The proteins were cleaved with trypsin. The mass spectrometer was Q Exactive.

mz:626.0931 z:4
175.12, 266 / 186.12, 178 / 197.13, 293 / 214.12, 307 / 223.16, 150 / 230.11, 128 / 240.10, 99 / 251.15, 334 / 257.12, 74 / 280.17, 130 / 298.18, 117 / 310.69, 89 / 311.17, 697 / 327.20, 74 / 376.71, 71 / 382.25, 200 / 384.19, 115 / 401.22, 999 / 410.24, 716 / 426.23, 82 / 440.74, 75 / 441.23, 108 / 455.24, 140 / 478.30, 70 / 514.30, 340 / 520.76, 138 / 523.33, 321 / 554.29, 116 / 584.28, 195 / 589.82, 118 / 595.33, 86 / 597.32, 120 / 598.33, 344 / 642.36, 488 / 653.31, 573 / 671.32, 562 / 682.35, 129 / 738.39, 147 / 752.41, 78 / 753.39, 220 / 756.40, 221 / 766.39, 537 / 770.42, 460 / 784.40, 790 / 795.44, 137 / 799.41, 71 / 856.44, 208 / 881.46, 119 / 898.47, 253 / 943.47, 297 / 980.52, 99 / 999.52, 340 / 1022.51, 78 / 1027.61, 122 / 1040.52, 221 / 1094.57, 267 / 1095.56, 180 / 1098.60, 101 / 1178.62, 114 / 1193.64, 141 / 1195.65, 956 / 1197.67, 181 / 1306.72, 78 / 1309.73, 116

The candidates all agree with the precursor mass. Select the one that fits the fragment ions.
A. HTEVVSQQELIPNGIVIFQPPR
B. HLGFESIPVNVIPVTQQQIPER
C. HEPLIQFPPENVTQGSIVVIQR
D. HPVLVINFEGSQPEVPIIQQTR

(B)

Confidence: high, 99%
Fragment ions:
175.12  y(1)
186.12  internal VN-CO
197.13  internal PV
214.12  internal VN
223.16  a(2)
230.11  internal TQ
251.15  b(2)
257.12  internal QQ
280.17  internal SIP-H2O
298.18  internal SIP
311.17  internal PVN
327.20  internal NVI
376.71  y(6)-H2O++
384.19  y(3)-NH3
401.22  y(3)
410.24  internal PVNV
426.23  internal PVTQ
440.74  y(7)-H2O++
441.23  b(8)++
455.24  b(4)
514.30  y(4)
523.33  internal PVNVI
554.29  internal PVTQQ
584.28  b(5)
597.32  b(11)++
598.33  y(10)++
642.36  y(5)
653.31  b(6)-H2O
671.32  b(6)
682.35  internal PVTQQQ
752.41  y(6)-H2O
753.39  y(6)-NH3
756.40  a(7)
766.39  b(7)-H2O
770.42  y(6)
784.40  b(7)
881.46  b(8)
898.47  y(7)
980.52  b(9)
999.52  y(8)
1094.57  b(10)
1178.62  y(10)-NH3
1193.64  b(11)
1195.65  y(10)
1306.72  b(12)